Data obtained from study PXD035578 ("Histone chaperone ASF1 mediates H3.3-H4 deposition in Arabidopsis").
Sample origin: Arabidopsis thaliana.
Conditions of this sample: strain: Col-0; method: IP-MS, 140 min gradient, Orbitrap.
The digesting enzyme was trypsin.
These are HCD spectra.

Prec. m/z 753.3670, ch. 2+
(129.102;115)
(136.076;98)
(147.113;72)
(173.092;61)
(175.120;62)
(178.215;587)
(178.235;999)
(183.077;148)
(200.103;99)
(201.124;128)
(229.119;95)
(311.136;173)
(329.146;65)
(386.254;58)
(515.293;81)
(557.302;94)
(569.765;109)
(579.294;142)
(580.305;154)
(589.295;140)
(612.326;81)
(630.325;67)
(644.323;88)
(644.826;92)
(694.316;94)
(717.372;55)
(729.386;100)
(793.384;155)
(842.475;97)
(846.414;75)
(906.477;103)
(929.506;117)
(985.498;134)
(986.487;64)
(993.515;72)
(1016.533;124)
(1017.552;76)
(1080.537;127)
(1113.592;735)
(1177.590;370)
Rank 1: EAQPSSIVDEM[Oxidation]RK
How sure: secure, 99%
Theoretical neutral mass: 1504.7192 Da
Bond coverage: 8 of 12
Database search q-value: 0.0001
Protein's organism: Arabidopsis thaliana
Measured neutral mass: 1504.719 Da
Order not shown by the fragments: E1-Q3, E10-R12
Identified fragments:
129.102: y1-H2O
147.113: y1
173.092: a2
183.077: b2-H2O
311.136: b3-H2O
329.146: b3
386.254: y3-CH4SO
515.293: y4-CH4SO
557.302: y10-CH4SO^2+
579.294: y4
589.295: y10^2+
630.325: y5-CH4SO
644.323: y11-H2O^2+
644.826: y11-NH3^2+
694.316: y5
729.386: y6-CH4SO
793.384: y6
842.475: y7-CH4SO
906.477: y7
929.506: y8-CH4SO
993.515: y8
1016.533: y9-CH4SO
1080.537: y9
1113.592: y10-CH4SO
1177.590: y10